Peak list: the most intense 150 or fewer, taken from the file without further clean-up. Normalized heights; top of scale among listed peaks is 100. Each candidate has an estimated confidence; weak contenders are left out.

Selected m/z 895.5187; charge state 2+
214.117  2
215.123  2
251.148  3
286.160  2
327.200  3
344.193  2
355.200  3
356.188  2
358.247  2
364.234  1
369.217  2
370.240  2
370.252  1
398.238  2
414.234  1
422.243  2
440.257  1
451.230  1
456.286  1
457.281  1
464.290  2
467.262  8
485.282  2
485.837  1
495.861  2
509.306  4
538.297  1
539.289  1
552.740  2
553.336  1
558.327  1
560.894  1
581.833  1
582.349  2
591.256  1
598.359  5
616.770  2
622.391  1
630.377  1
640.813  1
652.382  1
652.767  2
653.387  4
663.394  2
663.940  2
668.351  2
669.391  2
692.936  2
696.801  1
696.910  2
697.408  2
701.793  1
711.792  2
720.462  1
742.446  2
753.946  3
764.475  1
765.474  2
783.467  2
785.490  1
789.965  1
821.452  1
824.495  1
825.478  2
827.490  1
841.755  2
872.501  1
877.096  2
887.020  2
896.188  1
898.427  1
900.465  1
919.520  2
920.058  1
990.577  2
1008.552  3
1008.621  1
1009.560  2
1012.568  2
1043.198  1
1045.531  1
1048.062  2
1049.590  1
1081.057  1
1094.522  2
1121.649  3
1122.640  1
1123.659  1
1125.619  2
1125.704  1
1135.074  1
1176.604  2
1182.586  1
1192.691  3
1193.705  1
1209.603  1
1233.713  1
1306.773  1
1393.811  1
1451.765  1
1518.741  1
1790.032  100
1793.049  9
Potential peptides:
1. AAAALSLALHELAVNAVR - 90%
Mods: none
Error: +1.0 ppm
Matched intensity: 52%
Cleavages seen: 10 of 17
Protein: histidine kinase (CCNA_03675, A0A0H3CCT3)
Organism: Caulobacter vibrioides
Observed mass: 1789.023 Da
Residues whose order the peaks leave open: A4-L5, L12-A13, V14-R18
Ions assigned: 1790.032 is prec, 467.262 is b6-H2O, 598.359 is b7, 653.387 is y12++, 1192.691 is y11, 1008.552 is y9, 1121.649 is y10, 742.446 is y7, 919.520 is b10, 669.391 is b8, 1009.560 is y9 isotope, 696.910 is y13++, 697.408 is y13++ isotope, 887.020 is prec-NH3++, 214.117 is b3, 398.238 is b5, 824.495 is y16++, 558.327 is y5, 764.475 is b9-H2O

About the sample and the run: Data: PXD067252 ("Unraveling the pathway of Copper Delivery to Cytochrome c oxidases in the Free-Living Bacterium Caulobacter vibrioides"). Derived from Caulobacter vibrioides NA1000. Conditions of this sample: strain: NA1000; material: whole cells. The digest was prepared with trypsin. Note that the instrument was timsTOF Pro.